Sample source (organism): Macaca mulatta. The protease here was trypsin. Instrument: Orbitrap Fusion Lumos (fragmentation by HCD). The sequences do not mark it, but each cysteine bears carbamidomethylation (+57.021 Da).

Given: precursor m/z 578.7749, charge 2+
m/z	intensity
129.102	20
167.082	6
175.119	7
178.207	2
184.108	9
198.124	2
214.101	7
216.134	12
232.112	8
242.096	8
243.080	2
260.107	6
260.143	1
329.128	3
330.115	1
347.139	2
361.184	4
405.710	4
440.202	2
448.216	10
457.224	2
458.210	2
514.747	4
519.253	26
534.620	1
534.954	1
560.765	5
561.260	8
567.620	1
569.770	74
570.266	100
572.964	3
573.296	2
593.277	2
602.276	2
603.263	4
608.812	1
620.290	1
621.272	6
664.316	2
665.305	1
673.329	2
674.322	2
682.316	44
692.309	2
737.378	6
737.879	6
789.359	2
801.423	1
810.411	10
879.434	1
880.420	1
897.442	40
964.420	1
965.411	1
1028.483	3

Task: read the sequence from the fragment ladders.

With m/z 578.7749 and charge 2+, the precursor has a neutral mass of 1155.535 Da.

Reading from the C-terminal end, the y series starts at water plus a proton (19.018):
y1 175.119: +156.101 = R
y? 361.184: +186.065 = a gap that may be W, or A + D, or E + G (this step gives no order)
y? 448.216: +87.032 = S
y? 519.253: +71.037 = A
y? 682.316: +163.063 = Y
y? 810.411: +128.095 = K
y? 897.442: +87.031 = S
y? 1028.483: +131.041 = M
From the end of the y ladder to the whole peptide (MH+): 128.06 = Q

b series, N-terminal residue first, counted from a proton (1.007):
b2 260.107: +259.100 = a gap that may be C(+57.02) + V, or M + Q (this step gives no order)
b3 347.139: +87.032 = S

That gives QMSKYAS<186.065>R; these steps do not settle the rest.

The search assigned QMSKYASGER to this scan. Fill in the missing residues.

- GE: calculated 186.064, observed 186.065
The whole peptide comes to 1155.534 Da, against 1155.535 measured.

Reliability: 0.99
Assigned peaks: 175.119 = y1 | 198.124 = internal-SK-18 | 216.134 = internal-SK | 232.112 = a2 | 242.096 = b2-18 | 243.080 = b2-17 | 260.107 = b2 | 329.128 = b3-18 | 330.115 = b3-17 | 347.139 = b3 | 361.184 = y3 | 405.710 = y7^2 | 448.216 = y4 | 457.224 = b4-18 | 458.210 = b4-17 | 514.747 = y9^2 | 519.253 = y5 | 569.770 = p-18^2 | 570.266 = p-17^2 | 620.290 = b5-18 | 621.272 = b5-17 | 682.316 = y6 | 692.309 = b6-17 | 810.411 = y7 | 879.434 = y8-18 | 880.420 = y8-17 | 897.442 = y8 | 964.420 = b9-18 | 965.411 = b9-17 | 1028.483 = y9